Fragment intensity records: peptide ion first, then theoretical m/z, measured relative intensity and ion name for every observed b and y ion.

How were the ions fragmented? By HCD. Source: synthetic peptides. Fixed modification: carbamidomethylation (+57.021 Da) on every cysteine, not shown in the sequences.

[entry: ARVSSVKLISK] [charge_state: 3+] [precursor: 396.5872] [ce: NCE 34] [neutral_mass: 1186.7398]
M/Z,INTENSITY,assignment
147.113,31.3,y1+
228.146,11.1,b2+
230.660,1.0,y4++
234.145,89.9,y2+
294.708,6.1,y5++
327.214,8.1,b3+
344.242,1.0,y6++
347.229,38.4,y3+
364.724,2.0,b7++
414.246,14.1,b4+
421.266,40.4,b8++
431.274,2.0,y8++
460.313,48.5,y4+
477.808,7.1,b9++
480.808,1.0,y9++
501.278,100.0,b5+
521.324,2.0,b10++
588.408,26.3,y5+
600.346,74.8,b6+
687.476,2.0,y6+
728.441,36.4,b7+
774.508,1.0,y7+
841.525,8.1,b8+
$$$$

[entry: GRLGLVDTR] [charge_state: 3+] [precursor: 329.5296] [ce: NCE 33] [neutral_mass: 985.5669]
M/Z,INTENSITY,assignment
175.119,31.0,y1+
214.130,10.0,b2+
276.167,100.0,y2+
327.214,3.0,b3+
384.235,35.0,b4+
391.194,46.0,y3+
490.262,9.0,y4+
497.319,36.0,b5+
$$$$

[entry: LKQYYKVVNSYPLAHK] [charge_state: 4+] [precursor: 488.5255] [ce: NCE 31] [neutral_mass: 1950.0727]
M/Z,INTENSITY,assignment
147.113,6.2,y1+
242.186,14.1,b2+
283.176,31.2,y5++
284.172,20.3,y2+
355.209,18.8,y3+
370.245,7.8,b3+
408.564,4.7,b10+++
419.243,14.1,y11+++
462.271,1.6,b7++
468.293,14.1,y4+
511.805,4.7,b8++
533.308,4.7,b4+
565.346,100.0,y5+
568.827,7.8,b9++
612.343,14.1,b10++
613.337,4.7,y15+++
696.372,6.2,b5+
$$$$

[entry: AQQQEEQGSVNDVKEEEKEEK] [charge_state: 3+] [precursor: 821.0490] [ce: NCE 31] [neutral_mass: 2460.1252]
M/Z,INTENSITY,assignment
147.113,8.0,y1+
200.103,100.0,b2+
276.155,23.0,y2+
328.162,33.0,b3+
405.198,16.0,y3+
456.220,10.0,b4+
524.761,12.0,y8++
533.293,18.0,y4+
574.296,16.0,y9++
585.263,8.0,b5+
631.809,4.0,y10++
662.336,15.0,y5+
688.831,16.0,y11++
714.305,4.0,b6+
738.365,14.0,y12++
781.881,17.0,y13++
791.378,30.0,y6+
810.392,74.0,y14++
842.364,2.0,b7+
874.421,27.0,y15++
920.421,32.0,y7+
938.942,40.0,y16++
1003.463,48.0,y17++
1048.516,28.0,y8+
1067.493,26.0,y18++
1131.522,24.0,y19++
1147.584,20.0,y9+
1262.611,9.0,y10+
1376.654,15.0,y11+
1475.722,7.0,y12+
1562.754,2.0,y13+
1619.776,9.0,y14+
1876.877,1.0,y16+
$$$$

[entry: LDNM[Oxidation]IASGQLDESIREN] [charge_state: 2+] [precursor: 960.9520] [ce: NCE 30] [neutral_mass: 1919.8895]
M/Z,INTENSITY,assignment
229.118,4.0,b2+
343.161,33.0,b3+
418.204,27.0,y3+
490.197,77.0,b4+
531.289,8.0,y4+
603.281,15.0,b5+
618.321,27.0,y5+
674.318,9.0,b6+
747.363,28.0,y6+
761.350,4.0,b7+
789.875,2.0,y14++
818.371,2.0,b8+
846.896,2.0,y15++
862.390,28.0,y7+
946.430,5.0,b9+
975.474,30.0,y8+
1059.514,4.0,b10+
1103.533,14.0,y9+
1160.554,56.0,y10+
1247.586,87.0,y11+
1318.623,100.0,y12+
1431.707,23.0,y13+
$$$$

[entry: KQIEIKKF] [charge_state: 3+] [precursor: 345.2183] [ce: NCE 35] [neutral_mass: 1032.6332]
M/Z,INTENSITY,assignment
166.086,40.6,y1+
257.161,34.4,b2+
268.184,40.6,y4++
294.181,100.0,y2+
370.245,25.0,b3+
370.737,6.2,b6++
389.247,6.2,y6++
422.276,68.7,y3+
535.360,12.5,y4+
612.372,3.1,b5+
664.403,9.4,y5+
740.466,3.1,b6+
$$$$

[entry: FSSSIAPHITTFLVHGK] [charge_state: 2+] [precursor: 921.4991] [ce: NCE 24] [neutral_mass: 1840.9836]
M/Z,INTENSITY,assignment
204.134,6.0,y2+
235.108,6.0,b2+
341.193,34.0,y3+
409.172,6.0,b4+
440.262,9.0,y4+
522.256,8.0,b5+
553.346,4.0,y5+
576.830,11.0,y10++
593.293,13.0,b6+
625.356,32.0,y11++
660.875,20.0,y12++
700.414,3.0,y6+
717.417,4.0,y13++
760.933,6.0,y14++
804.449,13.0,y15++
819.936,28.0,b15++
827.405,5.0,b8+
847.965,5.0,y16++
848.446,15.0,b16++
902.509,19.0,y8+
940.489,13.0,b9+
1015.594,6.0,y9+
1152.652,6.0,y10+
1249.705,100.0,y11+
1320.742,36.0,y12+
1402.737,5.0,b13+
1433.826,5.0,y13+
1501.805,25.0,b14+
1638.864,6.0,b15+
$$$$

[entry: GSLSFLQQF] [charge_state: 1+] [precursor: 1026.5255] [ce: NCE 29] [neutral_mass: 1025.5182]
M/Z,INTENSITY,assignment
166.086,33.8,y1+
258.145,9.5,b3+
294.145,100.0,y2+
345.177,37.8,b4+
422.203,66.2,y3+
492.245,66.2,b5+
535.287,41.9,y4+
605.329,82.4,b6+
682.356,16.2,y5+
733.388,71.6,b7+
769.388,13.5,y6+
861.446,52.7,b8+
882.472,12.2,y7+
$$$$